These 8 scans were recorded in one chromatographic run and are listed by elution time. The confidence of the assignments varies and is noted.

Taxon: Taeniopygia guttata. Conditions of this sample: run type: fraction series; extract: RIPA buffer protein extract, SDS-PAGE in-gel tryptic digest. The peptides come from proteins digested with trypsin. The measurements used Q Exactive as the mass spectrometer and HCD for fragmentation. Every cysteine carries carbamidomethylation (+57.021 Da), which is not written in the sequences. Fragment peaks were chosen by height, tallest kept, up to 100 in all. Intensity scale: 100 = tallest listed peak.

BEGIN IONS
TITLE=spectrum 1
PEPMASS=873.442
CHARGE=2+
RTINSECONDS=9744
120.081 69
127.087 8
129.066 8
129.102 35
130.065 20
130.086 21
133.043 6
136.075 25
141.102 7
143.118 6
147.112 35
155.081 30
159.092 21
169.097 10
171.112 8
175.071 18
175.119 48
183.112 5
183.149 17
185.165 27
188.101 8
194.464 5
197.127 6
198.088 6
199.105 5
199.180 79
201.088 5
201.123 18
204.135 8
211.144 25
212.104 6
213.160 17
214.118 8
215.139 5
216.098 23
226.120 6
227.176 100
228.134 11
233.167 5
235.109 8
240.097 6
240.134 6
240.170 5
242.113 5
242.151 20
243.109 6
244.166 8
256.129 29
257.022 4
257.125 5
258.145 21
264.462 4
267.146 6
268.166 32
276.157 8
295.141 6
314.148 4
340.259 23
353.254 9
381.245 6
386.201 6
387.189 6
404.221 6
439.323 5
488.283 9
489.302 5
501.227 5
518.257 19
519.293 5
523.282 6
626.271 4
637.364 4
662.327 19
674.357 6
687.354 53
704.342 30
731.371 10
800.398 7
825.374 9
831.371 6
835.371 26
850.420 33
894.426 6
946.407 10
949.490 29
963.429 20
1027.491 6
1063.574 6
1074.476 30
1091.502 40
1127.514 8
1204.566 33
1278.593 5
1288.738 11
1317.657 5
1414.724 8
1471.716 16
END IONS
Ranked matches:
- SSVGPLIQQMWNQEK via the M+1 peak | 0.99
PTMs: none; Molecular formula: C76H121N21O24S; Calculated monoisotopic mass: 1743.8614 Da; Source protein: 5-demethoxyubiquinone hydroxylase, mitochondrial (COQ7, A0A674H8G0); Organism: Taeniopygia guttata; Order taken from the database: none
Labelled peaks: 147.112 [y1]; 276.157 [y2]; 404.221 [y3]; 518.257 [y4]; 704.342 [y5]; 835.371 [y6]; 963.429 [y7]; 1091.502 [y8]; 1204.566 [y9]; 1317.657 [y10]; 1414.724 [y11]; 1471.716 [y12]; 175.071 [b2]; 129.102 [y1-H2O]; 130.086 [y1-NH3]; 258.145 [y2-H2O]; 386.201 [y3-H2O]; 387.189 [y3-NH3]; 501.227 [y4-NH3]; 946.407 [y7-NH3]; 1074.476 [y8-NH3]; 256.129 [b3-H2O]; 523.282 [b6-H2O]; 268.166 [internal GPL]; 159.092 [W immonium]

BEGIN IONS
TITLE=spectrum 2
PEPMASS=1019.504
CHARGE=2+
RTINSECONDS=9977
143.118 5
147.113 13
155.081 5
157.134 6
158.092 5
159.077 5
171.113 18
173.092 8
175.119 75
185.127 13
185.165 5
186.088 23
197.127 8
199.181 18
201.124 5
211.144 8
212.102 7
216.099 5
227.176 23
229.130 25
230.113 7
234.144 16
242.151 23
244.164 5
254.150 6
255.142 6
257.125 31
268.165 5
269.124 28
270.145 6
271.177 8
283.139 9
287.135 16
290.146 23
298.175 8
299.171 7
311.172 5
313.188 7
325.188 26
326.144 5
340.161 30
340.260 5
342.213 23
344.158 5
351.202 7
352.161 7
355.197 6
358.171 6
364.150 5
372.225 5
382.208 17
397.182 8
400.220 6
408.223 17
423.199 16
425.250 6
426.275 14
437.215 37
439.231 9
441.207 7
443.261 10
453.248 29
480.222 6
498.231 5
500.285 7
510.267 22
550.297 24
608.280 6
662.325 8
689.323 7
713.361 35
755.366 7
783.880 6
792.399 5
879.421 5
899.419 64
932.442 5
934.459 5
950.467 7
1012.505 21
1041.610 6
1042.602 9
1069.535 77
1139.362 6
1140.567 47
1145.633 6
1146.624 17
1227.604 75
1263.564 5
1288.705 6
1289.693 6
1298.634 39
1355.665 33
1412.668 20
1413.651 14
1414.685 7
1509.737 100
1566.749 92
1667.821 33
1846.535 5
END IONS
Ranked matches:
- LAGGATGPGGASAGLGEYLFDR via the M+1 peak | 0.99
PTMs: none; Molecular formula: C89H137N25O30; Calculated monoisotopic mass: 2035.9963 Da; Source protein: Ferritin (LOC121468831, A0A674HIA4); Organism: Taeniopygia guttata; Order taken from the database: L1-A2, G16-E17
Labelled peaks: 175.119 [y1]; 290.146 [y2]; 437.215 [y3]; 550.297 [y4]; 713.361 [y5]; 899.419 [y7]; 1012.505 [y8]; 1069.535 [y9]; 1140.567 [y10]; 1227.604 [y11]; 1298.634 [y12]; 1355.665 [y13]; 1412.668 [y14]; 1509.737 [y15]; 755.366 [y15^2]; 1566.749 [y16]; 783.880 [y16^2]; 1667.821 [y17]; 185.127 [b2]; 242.151 [b3]; 299.171 [b4]; 158.092 [y1-NH3]; 453.248 [b6-H2O]; 510.267 [b7-H2O]; 792.399 [b11-H2O]; 879.421 [b12-H2O]; 950.467 [b13-H2O]; 157.134 [a2]; 271.177 [a4]; 143.118 [internal GL-CO]; 155.081 [internal GP]; 159.077 [internal TG]; 171.113 [internal GL]; 173.092 [internal AT]; 186.088 [internal AGG]; 212.102 [internal GPG]; 216.099 [internal GAS]; 230.113 [internal GAT]; 257.125 [internal AGGA]; 269.124 [internal GPGG]; 283.139 [internal PGGA]; 287.135 [internal GGAT]; 441.207 [internal PGGASA]

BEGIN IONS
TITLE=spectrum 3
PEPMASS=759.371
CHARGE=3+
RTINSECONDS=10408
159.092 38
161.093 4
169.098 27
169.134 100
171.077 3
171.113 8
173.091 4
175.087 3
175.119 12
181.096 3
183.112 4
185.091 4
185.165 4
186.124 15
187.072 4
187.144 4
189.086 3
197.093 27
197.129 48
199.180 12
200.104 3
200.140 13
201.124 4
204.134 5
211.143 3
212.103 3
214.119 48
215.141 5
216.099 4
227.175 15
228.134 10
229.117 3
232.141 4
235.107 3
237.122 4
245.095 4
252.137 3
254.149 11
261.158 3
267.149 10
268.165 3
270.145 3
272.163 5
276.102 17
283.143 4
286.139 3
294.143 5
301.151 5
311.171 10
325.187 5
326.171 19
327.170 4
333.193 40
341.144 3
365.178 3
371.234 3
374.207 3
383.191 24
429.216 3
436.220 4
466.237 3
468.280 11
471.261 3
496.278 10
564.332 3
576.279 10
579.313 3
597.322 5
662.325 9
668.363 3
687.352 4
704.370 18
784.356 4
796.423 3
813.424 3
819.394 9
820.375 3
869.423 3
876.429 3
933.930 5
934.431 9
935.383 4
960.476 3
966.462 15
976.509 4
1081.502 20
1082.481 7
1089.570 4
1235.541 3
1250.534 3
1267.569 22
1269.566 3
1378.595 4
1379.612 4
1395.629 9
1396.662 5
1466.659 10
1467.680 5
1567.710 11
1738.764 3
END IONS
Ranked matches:
- VNPVQ(+0.98)GITAQWDFDKNEWK | 0.90
PTMs: deamidation on Q5; Molecular formula: C104H150N26O32; Calculated monoisotopic mass: 2275.0909 Da; Source protein: Cytochrome c oxidase subunit 4 isoform 1, mitochondrial (LOC100222254, A0A674HPN4); Organism: Taeniopygia guttata; Order taken from the database: V1-N2, G6-I7, N16-E17, W18-K19
Labelled peaks: 333.193 [y2]; 576.279 [y4]; 704.370 [y5]; 819.394 [y6]; 966.462 [y7]; 1081.502 [y8]; 1267.569 [y9]; 1395.629 [y10]; 1466.659 [y11]; 1567.710 [y12]; 784.356 [y12^2]; 869.423 [y14^2]; 933.930 [y15^2]; 214.119 [b2]; 311.171 [b3]; 687.352 [y5-NH3]; 1250.534 [y9-NH3]; 1378.595 [y10-NH3]; 197.093 [b2-NH3]; 294.143 [b3-NH3]; 186.124 [a2]; 286.139 [internal VQ(+0.98)G]; 301.151 [internal TAQ]; 326.171 [internal PVQ(+0.98)]; 383.191 [internal PVQ(+0.98)G]; 496.278 [internal PVQ(+0.98)GI]; 597.322 [internal PVQ(+0.98)GIT]; 159.092 [W immonium]; 934.431 [y15^2 isotope]

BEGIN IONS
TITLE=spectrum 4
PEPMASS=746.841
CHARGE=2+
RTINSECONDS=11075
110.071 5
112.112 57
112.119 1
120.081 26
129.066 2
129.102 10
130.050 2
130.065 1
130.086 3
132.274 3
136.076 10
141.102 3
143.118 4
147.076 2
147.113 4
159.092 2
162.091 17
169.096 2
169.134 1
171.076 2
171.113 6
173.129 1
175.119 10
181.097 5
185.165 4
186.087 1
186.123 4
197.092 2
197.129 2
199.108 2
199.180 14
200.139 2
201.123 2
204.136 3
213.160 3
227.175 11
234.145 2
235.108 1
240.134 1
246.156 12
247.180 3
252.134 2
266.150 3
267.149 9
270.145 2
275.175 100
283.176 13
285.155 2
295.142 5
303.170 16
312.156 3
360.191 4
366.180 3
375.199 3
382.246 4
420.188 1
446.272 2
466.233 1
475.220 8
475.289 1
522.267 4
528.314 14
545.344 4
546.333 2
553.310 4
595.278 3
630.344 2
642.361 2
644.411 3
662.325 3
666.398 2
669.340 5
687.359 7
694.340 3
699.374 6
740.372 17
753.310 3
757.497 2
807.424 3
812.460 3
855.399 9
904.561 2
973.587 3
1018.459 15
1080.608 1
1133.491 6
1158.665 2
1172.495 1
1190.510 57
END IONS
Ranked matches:
- (+26.02)-YLGDYDAFFEAR | 0.75
- something unlisted | 0.25
Labelled peaks: 175.119 [y1]; 246.156 [y2]; 375.199 [y3]; 522.267 [y4]; 669.340 [y5]; 740.372 [y6]; 855.399 [y7]; 1018.459 [y8]; 1133.491 [y9]; 1190.510 [y10]; 303.170 [b2]; 360.191 [b3]; 475.220 [b4]; 753.310 [b6]; 1172.495 [y10-H2O]; 162.091 [a1]; 275.175 [a2]; 143.118 [internal LG-CO]; 171.113 [internal LG]; 267.149 [internal FF-CO]; 295.142 [internal FF]; 366.180 [internal AFF]; 120.081 [F immonium]; 136.076 [Y immonium]

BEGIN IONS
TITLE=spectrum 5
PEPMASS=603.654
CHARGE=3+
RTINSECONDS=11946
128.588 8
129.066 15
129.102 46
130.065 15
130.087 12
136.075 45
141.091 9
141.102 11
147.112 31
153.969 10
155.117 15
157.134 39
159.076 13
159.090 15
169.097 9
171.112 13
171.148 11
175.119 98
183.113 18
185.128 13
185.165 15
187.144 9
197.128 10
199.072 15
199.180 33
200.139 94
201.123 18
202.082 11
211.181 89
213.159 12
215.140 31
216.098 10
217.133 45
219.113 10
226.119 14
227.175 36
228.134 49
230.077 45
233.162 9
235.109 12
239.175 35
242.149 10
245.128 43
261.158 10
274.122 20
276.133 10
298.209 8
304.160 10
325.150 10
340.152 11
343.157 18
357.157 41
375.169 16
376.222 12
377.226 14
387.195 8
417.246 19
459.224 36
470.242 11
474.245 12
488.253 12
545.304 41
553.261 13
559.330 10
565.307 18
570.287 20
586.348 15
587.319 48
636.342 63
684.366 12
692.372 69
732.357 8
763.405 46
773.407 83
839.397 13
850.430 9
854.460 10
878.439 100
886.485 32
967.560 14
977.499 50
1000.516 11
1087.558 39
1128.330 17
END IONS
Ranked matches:
- LCTLVPFVDAFQLER via the M+1 peak | 0.99
PTMs: only the fixed ones; Molecular formula: C83H130N20O23S; Calculated monoisotopic mass: 1806.9338 Da; Source protein: Eukaryotic translation initiation factor 3 subunit A (EIF3A, H0ZLH2); Organism: Taeniopygia guttata; Order taken from the database: L1-C2
Labelled peaks: 175.119 [y1]; 304.160 [y2]; 417.246 [y3]; 545.304 [y4]; 692.372 [y5]; 763.405 [y6]; 878.439 [y7]; 977.499 [y8]; 274.122 [b2]; 375.169 [b3]; 488.253 [b4]; 587.319 [b5]; 684.366 [b6]; 357.157 [b3-H2O]; 470.242 [b4-H2O]; 559.330 [a5]; 459.224 [internal PFVD]

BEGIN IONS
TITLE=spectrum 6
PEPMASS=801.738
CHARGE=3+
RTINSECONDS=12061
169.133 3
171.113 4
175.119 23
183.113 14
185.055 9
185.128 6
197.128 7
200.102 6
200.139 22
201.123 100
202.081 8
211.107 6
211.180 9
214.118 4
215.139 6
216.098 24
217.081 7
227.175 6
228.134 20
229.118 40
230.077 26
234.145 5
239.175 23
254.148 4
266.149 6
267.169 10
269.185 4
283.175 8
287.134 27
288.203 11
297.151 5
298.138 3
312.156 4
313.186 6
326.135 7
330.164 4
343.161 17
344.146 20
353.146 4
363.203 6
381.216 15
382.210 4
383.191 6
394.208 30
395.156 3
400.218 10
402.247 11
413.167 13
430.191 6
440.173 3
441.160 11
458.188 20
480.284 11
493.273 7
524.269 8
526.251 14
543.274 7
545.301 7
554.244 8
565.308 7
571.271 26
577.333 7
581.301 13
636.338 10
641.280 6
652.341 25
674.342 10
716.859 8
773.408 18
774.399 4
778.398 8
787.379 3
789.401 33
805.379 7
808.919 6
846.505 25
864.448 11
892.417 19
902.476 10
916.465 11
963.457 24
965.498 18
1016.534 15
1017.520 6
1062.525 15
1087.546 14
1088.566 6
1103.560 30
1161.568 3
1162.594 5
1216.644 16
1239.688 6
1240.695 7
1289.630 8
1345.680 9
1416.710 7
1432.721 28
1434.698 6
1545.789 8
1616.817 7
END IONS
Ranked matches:
- GAMGIMLVYDITNEKSFENIR via the M+2 peak | 0.50
- something unlisted | 0.50
Labelled peaks: 175.119 [y1]; 288.203 [y2]; 402.247 [y3]; 266.149 [y4^2]; 383.191 [y6^2]; 864.448 [y14^2]; 674.342 [b7]; 773.408 [b8]; 1062.525 [y18-H2O^2]

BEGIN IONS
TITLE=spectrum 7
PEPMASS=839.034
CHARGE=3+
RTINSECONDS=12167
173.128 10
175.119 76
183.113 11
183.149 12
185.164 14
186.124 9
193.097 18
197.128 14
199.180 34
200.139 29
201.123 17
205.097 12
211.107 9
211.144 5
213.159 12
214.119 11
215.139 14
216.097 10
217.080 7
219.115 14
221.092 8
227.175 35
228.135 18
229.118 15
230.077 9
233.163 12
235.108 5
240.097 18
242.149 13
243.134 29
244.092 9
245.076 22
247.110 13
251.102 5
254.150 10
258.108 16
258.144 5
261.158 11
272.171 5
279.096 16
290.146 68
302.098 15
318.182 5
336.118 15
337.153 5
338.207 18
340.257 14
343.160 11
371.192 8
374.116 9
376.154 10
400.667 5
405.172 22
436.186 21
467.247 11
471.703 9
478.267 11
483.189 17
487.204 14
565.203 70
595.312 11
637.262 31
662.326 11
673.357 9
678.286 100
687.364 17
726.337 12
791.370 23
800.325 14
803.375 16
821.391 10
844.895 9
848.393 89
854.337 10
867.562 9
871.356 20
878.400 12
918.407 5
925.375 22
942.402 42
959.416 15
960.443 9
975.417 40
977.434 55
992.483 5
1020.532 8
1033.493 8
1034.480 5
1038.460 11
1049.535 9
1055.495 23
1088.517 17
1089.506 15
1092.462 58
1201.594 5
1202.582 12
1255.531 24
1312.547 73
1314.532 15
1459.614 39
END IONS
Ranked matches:
- M(+15.99)VENFYAALFGYDEGILCDDR via the M+1 peak | 0.99
PTMs: oxidation on M1; Molecular formula: C111H160N26O37S2; Calculated monoisotopic mass: 2513.0879 Da; Source protein: Ubiquinol-cytochrome c reductase complex assembly factor 1 (LOC100226846, H0YZI8); Organism: Taeniopygia guttata; Order taken from the database: M1-V2, N4-F5
Labelled peaks: 175.119 [y1]; 290.146 [y2]; 405.172 [y3]; 565.203 [y4]; 678.286 [y5]; 791.370 [y6]; 848.393 [y7]; 977.434 [y8]; 1092.462 [y9]; 1255.531 [y10]; 1312.547 [y11]; 1459.614 [y12]; 247.110 [b2]; 376.154 [b3]; 637.262 [b5]; 800.325 [b6]; 942.402 [b8]; 1055.495 [b9]; 959.416 [y8-H2O]; 183.113 [b2-CH4SO]; 854.337 [b7-NH3]; 878.400 [b8-CH4SO]; 925.375 [b8-NH3]; 1038.460 [b9-NH3]; 219.115 [a2]; 193.097 [internal GY-CO]; 199.180 [internal IL-CO]; 201.123 [internal VE-CO]; 205.097 [internal FG]; 211.107 [internal VE-H2O]; 216.097 [internal EN-CO]; 217.080 [internal DE-CO]; 221.092 [internal GY]; 227.175 [internal IL]; 229.118 [internal VE]; 233.163 [internal LF-CO]; 235.108 [internal YA]; 244.092 [internal EN]; 245.076 [internal DE]; 251.102 [internal YD-CO]; 261.158 [internal LF]; 279.096 [internal YD]; 302.098 [internal DEG]; 318.182 [internal LFG]; 336.118 [internal GYD]; 343.160 [internal VEN]; 483.189 [internal FGYD]

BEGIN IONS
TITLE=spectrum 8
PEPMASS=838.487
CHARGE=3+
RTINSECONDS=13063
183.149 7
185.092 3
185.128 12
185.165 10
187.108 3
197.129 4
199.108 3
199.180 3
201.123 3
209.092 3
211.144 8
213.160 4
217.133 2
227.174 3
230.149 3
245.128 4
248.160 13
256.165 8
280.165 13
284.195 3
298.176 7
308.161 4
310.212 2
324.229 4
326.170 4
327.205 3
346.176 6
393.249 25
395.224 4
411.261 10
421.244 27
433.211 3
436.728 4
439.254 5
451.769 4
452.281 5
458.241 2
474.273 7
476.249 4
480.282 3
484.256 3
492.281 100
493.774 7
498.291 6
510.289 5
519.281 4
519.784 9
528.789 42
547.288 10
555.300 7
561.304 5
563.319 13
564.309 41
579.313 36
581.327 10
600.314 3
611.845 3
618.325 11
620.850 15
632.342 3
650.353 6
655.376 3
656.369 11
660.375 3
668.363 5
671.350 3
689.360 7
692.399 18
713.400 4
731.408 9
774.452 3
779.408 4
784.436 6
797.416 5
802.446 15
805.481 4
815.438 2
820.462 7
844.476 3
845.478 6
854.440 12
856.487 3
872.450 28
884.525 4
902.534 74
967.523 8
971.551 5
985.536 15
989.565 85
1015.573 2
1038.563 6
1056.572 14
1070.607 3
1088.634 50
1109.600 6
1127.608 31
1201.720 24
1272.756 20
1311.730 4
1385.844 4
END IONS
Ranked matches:
- EPVIAASFGIAALALVSPLLSPFTK via the M+1 peak | 0.99
PTMs: none; Molecular formula: C120H194N26O32; Calculated monoisotopic mass: 2511.4352 Da; Order taken from the database: E1-V3, F8-G9, T24-K25
Labelled peaks: 248.160 [y2]; 395.224 [y3]; 492.281 [y4]; 579.313 [y5]; 692.399 [y6]; 805.481 [y7]; 902.534 [y8]; 451.769 [y8^2]; 989.565 [y9]; 1088.634 [y10]; 1201.720 [y11]; 1272.756 [y12]; 1385.844 [y13]; 326.170 [b3]; 439.254 [b4]; 510.289 [b5]; 581.327 [b6]; 668.363 [b7]; 872.450 [b9]; 985.536 [b10]; 1056.572 [b11]; 1127.608 [b12]; 1311.730 [b14]; 230.149 [y2-H2O]; 474.273 [y4-H2O]; 561.304 [y5-H2O]; 884.525 [y8-H2O]; 971.551 [y9-H2O]; 209.092 [b2-H2O]; 308.161 [b3-H2O]; 421.244 [b4-H2O]; 563.319 [b6-H2O]; 650.353 [b7-H2O]; 797.416 [b8-H2O]; 854.440 [b9-H2O]; 967.523 [b10-H2O]; 1038.563 [b11-H2O]; 1109.600 [b12-H2O]; 199.108 [a2]; 298.176 [a3]; 411.261 [a4]; 183.149 [internal PL-CO]; 185.092 [internal SP]; 185.128 [internal IA]; 185.165 [internal VI-CO]; 187.108 [internal VS]; 197.129 [internal PV]; 199.180 [internal LL-CO]; 201.123 [internal LS]; 211.144 [internal PL]; 213.160 [internal VI]; 217.133 [internal PF-CO]; 227.174 [internal LL]; 245.128 [internal PF]; 256.165 [internal IAA]; 284.195 [internal VIA]; 310.212 [internal PVI]; 324.229 [internal PLL]; 327.205 [internal AALA]; 346.176 [internal PFT]; 433.211 [internal SPFT]; 655.376 [internal PLLSPF]